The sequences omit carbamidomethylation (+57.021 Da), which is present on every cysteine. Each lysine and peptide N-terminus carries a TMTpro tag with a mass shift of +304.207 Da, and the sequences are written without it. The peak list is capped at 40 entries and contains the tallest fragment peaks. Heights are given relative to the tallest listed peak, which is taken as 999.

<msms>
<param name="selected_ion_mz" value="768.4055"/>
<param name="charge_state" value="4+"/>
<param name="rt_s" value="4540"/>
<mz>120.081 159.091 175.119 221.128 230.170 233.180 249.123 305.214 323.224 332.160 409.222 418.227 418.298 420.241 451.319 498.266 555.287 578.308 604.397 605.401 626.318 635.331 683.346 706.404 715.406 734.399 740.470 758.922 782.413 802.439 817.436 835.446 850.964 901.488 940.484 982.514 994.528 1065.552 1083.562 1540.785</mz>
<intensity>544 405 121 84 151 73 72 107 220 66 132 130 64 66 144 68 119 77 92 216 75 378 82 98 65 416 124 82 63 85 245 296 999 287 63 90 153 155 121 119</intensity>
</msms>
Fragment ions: 175.119 y1+, 498.266 y4+, 555.287 y5+, 683.346 y6+, 782.413 y7+, 940.484 y9+, 715.406 y11++, 758.922 y12++, 802.439 y13++, 850.964 y14++, 901.488 y15++, 994.528 y16++, 420.241 b1+, 578.308 b3+, 635.331 b4+, 734.399 b5+, 835.446 b6+, 982.514 b7+, 1083.562 b8+, 418.227 y8-H2O++, 706.404 y11-H2O++, 817.436 b6-H2O+, 1065.552 b8-H2O+, 221.128 TF-CO internal, 249.123 TF internal, 120.081 Imm-F, 159.091 Imm-W, 305.214 tag ion
ID: DASGVTFTWTPSSGKSAVQGPPER (0.99)
Modifications: only the fixed ones | Molecular formula: C123[13C]14H214N32[15N]4O43 | Calculated mass: 3069.6017 Da | Share of listed intensity explained: 79% | Protein match: Immunoglobulin heavy constant alpha 1 (IGHA1, P01876) | Neutral mass: 3069.593 Da | Residues the ladder does not order: A2-S3, G14-K15, S16-A17, P21-E23

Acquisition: The sample material stems from Homo sapiens. The enzyme used for digestion was trypsin. Run on Orbitrap Exploris 480, fragmented with HCD.